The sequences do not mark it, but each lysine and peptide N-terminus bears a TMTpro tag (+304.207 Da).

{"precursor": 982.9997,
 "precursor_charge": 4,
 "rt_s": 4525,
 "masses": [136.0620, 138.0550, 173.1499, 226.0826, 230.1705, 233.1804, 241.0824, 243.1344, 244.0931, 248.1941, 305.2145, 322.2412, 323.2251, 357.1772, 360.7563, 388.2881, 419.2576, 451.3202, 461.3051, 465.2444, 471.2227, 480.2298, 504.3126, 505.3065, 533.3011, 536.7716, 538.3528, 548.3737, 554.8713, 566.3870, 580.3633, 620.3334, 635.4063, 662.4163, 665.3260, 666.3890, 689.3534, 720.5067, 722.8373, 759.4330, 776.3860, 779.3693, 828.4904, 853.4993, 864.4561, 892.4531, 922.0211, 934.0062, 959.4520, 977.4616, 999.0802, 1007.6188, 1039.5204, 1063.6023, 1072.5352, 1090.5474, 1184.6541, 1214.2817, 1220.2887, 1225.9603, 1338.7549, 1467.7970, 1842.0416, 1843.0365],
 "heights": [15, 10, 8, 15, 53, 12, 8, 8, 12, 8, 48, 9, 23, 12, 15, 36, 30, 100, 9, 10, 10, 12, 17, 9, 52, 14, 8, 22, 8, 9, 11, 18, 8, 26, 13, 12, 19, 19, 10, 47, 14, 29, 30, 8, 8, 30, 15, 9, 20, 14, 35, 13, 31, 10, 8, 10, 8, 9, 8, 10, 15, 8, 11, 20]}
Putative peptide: NNSS(+79.97)SSNIENELEEPKETTEGTELRK selected as M+1
How sure: 55%
Competing matches: NNSSS(+79.97)SNIENELEEPKETTEGTELRK selected as M+1 (25%); NNSSSS(+79.97)NIENELEEPKETTEGTELRK selected as M+1 (20%)
These differ only in where the modification sits.
Species: Mus musculus
Observed mass: 3927.970 Da (M+1 peak)
Peak annotations, assuming the first: y1 451.3202, y3 720.5067, y3^2+ 360.7563, y6 1007.6188, y6^2+ 504.3126, y9 1338.7549, y10 1467.7970, y12^2+ 999.0802, y12^3+ 666.3890, y13^2+ 1063.6023, b1 419.2576, b2 533.3011, b3 620.3334, b4-H3PO4 689.3534, b5-H3PO4 776.3860, b7-H3PO4 977.4616, b8-H3PO4 1090.5474, a2 505.3065, NIE internal 357.1772, NIEN internal 471.2227, whole tag 305.2145

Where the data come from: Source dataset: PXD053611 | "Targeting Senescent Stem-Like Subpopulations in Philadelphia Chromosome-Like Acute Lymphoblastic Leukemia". Species of origin: Mus musculus. Cells were lysed, digested, desalted and labelled with TMT16, then pooled. The pool was separated by high-pH HPLC into 40 fractions concatenated to 20. Phosphopeptides were enriched with TiO2 and analysed on a Q Exactive HF. Experimental condition: run type: fraction series; material: leukemia cells from xenograft; health: CRLF2-rearranged Ph-like B-cell acute lymphoblastic leukemia; treatment: ruxolitinib in vivo; extract: TiO2 phosphopeptide enrichment; mixed channels: ruxolitinib 0, 3, 7, 28, 56 days in two xenograft models; fraction: 9. The digesting enzyme was trypsin. Tandem mass spectra were obtained on Q Exactive HF by means of HCD fragmentation.